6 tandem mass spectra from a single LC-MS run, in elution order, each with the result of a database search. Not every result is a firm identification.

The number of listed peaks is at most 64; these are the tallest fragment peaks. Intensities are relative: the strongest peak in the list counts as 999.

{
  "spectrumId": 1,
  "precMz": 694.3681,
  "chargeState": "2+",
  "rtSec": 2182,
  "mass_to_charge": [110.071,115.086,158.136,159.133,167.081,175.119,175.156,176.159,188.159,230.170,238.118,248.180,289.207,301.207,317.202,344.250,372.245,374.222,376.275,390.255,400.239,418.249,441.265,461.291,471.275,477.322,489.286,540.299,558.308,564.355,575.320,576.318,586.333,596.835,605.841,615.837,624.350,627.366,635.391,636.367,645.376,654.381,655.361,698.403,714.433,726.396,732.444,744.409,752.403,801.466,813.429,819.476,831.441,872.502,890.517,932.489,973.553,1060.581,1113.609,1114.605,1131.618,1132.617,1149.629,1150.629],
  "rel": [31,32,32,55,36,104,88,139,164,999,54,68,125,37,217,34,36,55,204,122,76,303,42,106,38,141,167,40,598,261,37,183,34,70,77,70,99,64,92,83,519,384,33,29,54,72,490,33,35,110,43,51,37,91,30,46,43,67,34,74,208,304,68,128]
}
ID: [TMT6plex]-STAS[Phospho]PASTK[TMT6plex], probability 0.99
Modifications: a TMT 6/10/11-plex tag on the N-terminus, phosphorylation on S4 and a TMT 6/10/11-plex tag on K9 | Calculated monoisotopic mass: 1386.7162 Da | Order not fixed by the main ion series: none
Assignments: {"tag ion": 230.170, "a_1+": 289.207, "b_1+": 317.202, "y_1+": 376.275, "a_2+": 390.255, "b_2-H2O+": 400.239, "b_2+": 418.249, "a_3+": 461.291, "b_3-H2O+": 471.275, "y_2+": 477.322, "b_3+": 489.286, "b_4-H3PO4+": 558.308, "y_3+": 564.355, "y_4+": 635.391, "prec-H3PO4++": 645.376, "b_5-H3PO4+": 655.361, "y_5-H2O+": 714.433, "b_6-H3PO4+": 726.396, "y_5+": 732.444, "y_6-H3PO4+": 801.466, "b_7-H3PO4+": 813.429, "y_7-H3PO4+": 872.502, "y_8-H3PO4+": 973.553}

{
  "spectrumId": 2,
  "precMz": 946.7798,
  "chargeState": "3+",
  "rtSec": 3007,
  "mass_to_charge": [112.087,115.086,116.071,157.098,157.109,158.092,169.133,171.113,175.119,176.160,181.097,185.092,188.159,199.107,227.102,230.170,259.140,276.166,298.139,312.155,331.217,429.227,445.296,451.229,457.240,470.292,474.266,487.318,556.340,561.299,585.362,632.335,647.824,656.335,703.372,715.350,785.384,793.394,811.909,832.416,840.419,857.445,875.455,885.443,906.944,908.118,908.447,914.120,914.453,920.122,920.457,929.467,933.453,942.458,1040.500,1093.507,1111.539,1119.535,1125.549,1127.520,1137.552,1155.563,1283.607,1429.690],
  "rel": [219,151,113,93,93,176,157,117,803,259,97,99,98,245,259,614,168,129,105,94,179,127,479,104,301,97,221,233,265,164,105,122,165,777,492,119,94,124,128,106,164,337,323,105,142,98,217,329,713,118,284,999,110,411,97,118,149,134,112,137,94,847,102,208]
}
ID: [TMT6plex]-TRS[Phospho]WDSSSPVDRPEPEAASPTTR, probability 0.75; or [TMT6plex]-TRSWDSSS[Phospho]PVDRPEPEAASPTTR, probability 0.10; or [TMT6plex]-TRSWDS[Phospho]SSPVDRPEPEAASPTTR, probability 0.10
Positional isomers that this scan does not fully resolve.
Assignments (best match): {"imm(R-NH3)": 112.087, "internal SP-CO": 157.098, "y_1-H2O+": 157.109, "y_1-NH3+": 158.092, "internal PT-CO": 171.113, "y_1+": 175.119, "internal PT-H2O": 181.097, "internal SP": 185.092, "internal PT": 199.107, "internal PE": 227.102, "tag ion": 230.170, "y_2-NH3+": 259.140, "y_2+": 276.166, "internal PEA": 298.139, "internal PVD": 312.155, "b_1+": 331.217, "b_5-H3PO4++": 429.227, "y_4-NH3+": 457.240, "b_2-NH3+": 470.292, "y_4+": 474.266, "b_2+": 487.318, "b_3-H3PO4+": 556.340, "y_5+": 561.299, "y_6+": 632.335, "y_12-NH3++": 647.824, "y_12++": 656.335, "y_7+": 703.372, "b_11-H3PO4++": 715.350, "b_12-H3PO4++": 793.394, "y_15++": 811.909, "y_8+": 832.416, "b_5-H3PO4+": 857.445, "prec-H3PO4+++": 914.120, "prec-H3PO4+++ isotope": 914.453, "y_9+": 929.467, "y_18-H2O++": 933.453, "y_18++": 942.458, "y_10-H2O+": 1040.500, "y_21-H3PO4++": 1127.520, "y_11-H2O+": 1137.552, "y_11+": 1155.563, "b_11-H3PO4+": 1429.690}

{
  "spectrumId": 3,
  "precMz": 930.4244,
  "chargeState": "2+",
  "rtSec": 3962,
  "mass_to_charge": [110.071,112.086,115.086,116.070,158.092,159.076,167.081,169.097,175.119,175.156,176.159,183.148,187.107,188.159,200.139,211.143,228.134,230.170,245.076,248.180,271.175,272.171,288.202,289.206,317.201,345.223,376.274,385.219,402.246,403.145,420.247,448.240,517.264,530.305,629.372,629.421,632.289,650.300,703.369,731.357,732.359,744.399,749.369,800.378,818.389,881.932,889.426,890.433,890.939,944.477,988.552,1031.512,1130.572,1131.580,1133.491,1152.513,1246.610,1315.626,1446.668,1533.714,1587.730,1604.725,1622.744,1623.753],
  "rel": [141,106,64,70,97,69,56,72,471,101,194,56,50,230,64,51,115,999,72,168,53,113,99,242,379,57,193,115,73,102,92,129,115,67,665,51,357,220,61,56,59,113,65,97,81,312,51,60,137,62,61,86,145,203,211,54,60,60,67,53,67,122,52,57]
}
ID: [TMT6plex]-SMS[Phospho]DVSAEDVQNLR, probability 0.90; or [TMT6plex]-SMSDVS[Phospho]AEDVQNLR, probability 0.05
Positional isomers that this scan does not fully resolve.
Modifications: a TMT 6/10/11-plex tag on the N-terminus and phosphorylation on S3 | Calculated monoisotopic mass: 1858.8335 Da | Order not fixed by the main ion series: S3-D4, A7-E8
Assignments (best match): {"imm(R-NH3)": 112.086, "y_1-NH3+": 158.092, "internal SA": 159.076, "internal VS-H2O": 169.097, "y_1+": 175.119, "internal VS": 187.107, "internal VQ-CO": 200.139, "internal VQ": 228.134, "tag ion": 230.170, "internal ED": 245.076, "y_2-NH3+": 271.175, "y_2+": 288.202, "a_1+": 289.206, "b_1+": 317.201, "y_3-NH3+": 385.219, "y_3+": 402.246, "internal SAED": 403.145, "a_2+": 420.247, "b_2+": 448.240, "b_3-H3PO4+": 517.264, "y_4+": 530.305, "y_5+": 629.372, "b_4-H3PO4+": 632.289, "b_5-H3PO4+": 731.357, "y_6+": 744.399, "b_6-H3PO4+": 818.389, "b_7-H3PO4+": 889.426, "y_8+": 944.477, "y_9+": 1031.512, "y_10+": 1130.572, "y_10+ isotope": 1131.580, "b_9-H3PO4+": 1133.491}

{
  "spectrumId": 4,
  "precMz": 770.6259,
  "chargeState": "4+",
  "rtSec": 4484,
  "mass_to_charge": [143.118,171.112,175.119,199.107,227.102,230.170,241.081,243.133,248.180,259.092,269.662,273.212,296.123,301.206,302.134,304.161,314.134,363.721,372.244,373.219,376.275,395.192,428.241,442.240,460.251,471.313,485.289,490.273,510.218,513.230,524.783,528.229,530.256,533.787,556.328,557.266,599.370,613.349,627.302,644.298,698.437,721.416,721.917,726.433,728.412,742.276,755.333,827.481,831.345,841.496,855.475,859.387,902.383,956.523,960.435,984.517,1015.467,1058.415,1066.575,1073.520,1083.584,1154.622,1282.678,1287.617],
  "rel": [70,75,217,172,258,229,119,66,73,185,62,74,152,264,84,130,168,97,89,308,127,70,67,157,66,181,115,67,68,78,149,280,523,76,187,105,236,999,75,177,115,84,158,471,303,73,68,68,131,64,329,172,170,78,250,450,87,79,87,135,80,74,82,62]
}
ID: [TMT6plex]-APSAGLEEVAQPESVDVITSQSDS[Phospho]PTR, probability 0.95
Modifications: a TMT 6/10/11-plex tag on the N-terminus and phosphorylation on S24 | Calculated monoisotopic mass: 3078.4597 Da | Order not fixed by the main ion series: P2-S3, P12-I18, T19-Q21, S22-S24, P25-T26
Assignments: {"internal GL-CO": 143.118, "internal GL": 171.112, "y_1+": 175.119, "internal PT": 199.107, "internal PE": 227.102, "tag ion": 230.170, "internal EE-H2O": 241.081, "internal LE": 243.133, "internal EE": 259.092, "a_1+": 273.212, "internal PES-H2O": 296.123, "b_1+": 301.206, "internal SVD": 302.134, "internal PES": 314.134, "y_3+": 373.219, "y_4-H3PO4+": 442.240, "b_3+": 485.289, "internal PESVD": 528.229, "b_4+": 556.328, "y_5-H3PO4+": 557.266, "b_5+": 613.349, "y_6-H3PO4+": 644.298, "a_6+": 698.437, "b_6+": 726.433, "y_6+": 742.276, "a_7+": 827.481, "b_7+": 855.475, "y_8-H3PO4+": 859.387, "a_8+": 956.523, "y_9-H3PO4+": 960.435, "b_8+": 984.517, "y_9+": 1058.415, "y_10-H3PO4+": 1073.520, "b_9+": 1083.584, "b_10+": 1154.622, "b_11+": 1282.678, "y_12-H3PO4+": 1287.617}

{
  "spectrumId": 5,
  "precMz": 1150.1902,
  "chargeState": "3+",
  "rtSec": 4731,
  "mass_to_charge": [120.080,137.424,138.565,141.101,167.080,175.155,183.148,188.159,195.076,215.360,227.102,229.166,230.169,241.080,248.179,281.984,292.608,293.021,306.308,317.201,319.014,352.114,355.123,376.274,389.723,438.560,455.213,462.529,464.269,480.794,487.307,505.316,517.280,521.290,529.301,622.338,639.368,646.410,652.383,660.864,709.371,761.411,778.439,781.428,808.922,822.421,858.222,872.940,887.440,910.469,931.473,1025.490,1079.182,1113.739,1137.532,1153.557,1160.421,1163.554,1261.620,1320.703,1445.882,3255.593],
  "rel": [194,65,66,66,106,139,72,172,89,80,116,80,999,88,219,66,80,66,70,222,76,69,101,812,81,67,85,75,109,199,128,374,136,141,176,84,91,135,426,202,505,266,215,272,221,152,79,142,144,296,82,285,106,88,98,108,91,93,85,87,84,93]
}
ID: [TMT6plex]-SFGTRPLS[Phospho]SGFS[Phospho]PEEAQQQDEEFEK[TMT6plex], probability 0.80; or [TMT6plex]-SFGTRPLS[Phospho]S[Phospho]GFSPEEAQQQDEEFEK[TMT6plex], probability 0.15
Positional isomers that this scan does not fully resolve.
Assignments (best match): {"imm(F)": 120.080, "internal PE": 227.102, "tag ion": 230.169, "b_1+": 317.201, "y_1+": 376.274, "b_5++": 389.723, "b_2+": 464.269, "y_2-H2O+": 487.307, "y_2+": 505.316, "b_3+": 521.290, "b_8-H3PO4++": 529.301, "b_4+": 622.338, "y_3+": 652.383, "b_5-NH3+": 761.411, "b_5+": 778.439, "y_4+": 781.428, "y_5+": 910.469, "y_6+": 1025.490, "y_7+": 1153.557}

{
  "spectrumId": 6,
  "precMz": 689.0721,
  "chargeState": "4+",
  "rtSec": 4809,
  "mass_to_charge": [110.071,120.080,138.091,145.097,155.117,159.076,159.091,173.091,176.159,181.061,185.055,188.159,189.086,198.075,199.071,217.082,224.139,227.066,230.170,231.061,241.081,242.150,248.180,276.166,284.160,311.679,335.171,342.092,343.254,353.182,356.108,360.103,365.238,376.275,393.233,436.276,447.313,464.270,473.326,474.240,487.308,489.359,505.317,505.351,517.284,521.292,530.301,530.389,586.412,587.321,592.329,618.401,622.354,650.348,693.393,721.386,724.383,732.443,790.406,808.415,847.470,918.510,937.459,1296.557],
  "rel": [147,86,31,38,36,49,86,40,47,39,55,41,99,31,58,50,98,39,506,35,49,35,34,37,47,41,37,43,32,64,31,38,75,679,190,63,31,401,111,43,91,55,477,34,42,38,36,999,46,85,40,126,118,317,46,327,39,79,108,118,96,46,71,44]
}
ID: [TMT6plex]-YAWASEEDDASS[Phospho]LTADNLEK[TMT6plex], probability 0.40; or [TMT6plex]-YAWASEEDDAS[Phospho]SLTADNLEK[TMT6plex], probability 0.35; or [TMT6plex]-YAWASEEDDASSLT[Phospho]ADNLEK[TMT6plex], probability 0.20
Positional isomers that this scan does not fully resolve.
Assignments (best match): {"internal TA-CO": 145.097, "internal AS": 159.076, "imm(W)": 159.091, "internal TA": 173.091, "internal SE-CO": 189.086, "internal SE-H2O": 199.071, "internal SE": 217.082, "tag ion": 230.170, "internal DD": 231.061, "internal EDD-H2O": 342.092, "internal EDD": 360.103, "a_1+": 365.238, "y_1+": 376.275, "b_1+": 393.233, "a_2+": 436.276, "b_2+": 464.270, "y_2-H2O+": 487.308, "y_2+": 505.317, "y_3+": 618.401, "a_3+": 622.354, "b_3+": 650.348, "a_4+": 693.393, "b_4+": 721.386, "y_4+": 732.443, "b_5-H2O+": 790.406, "b_5+": 808.415, "y_5+": 847.470, "y_6+": 918.510, "b_6+": 937.459, "b_9+": 1296.557}

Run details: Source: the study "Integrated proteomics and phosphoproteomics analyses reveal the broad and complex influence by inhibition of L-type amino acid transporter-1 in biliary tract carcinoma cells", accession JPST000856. Taxon: Homo sapiens. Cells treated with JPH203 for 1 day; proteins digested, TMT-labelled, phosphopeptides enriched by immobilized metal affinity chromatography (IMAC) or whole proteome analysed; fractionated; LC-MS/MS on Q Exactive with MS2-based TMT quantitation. Conditions of this sample: strain: KKU-213; material: biliary tract cancer cells; extract: IMAC phosphopeptide enrichment. Peptides were produced with trypsin as the protease. Measurements were performed with Q Exactive as the instrument.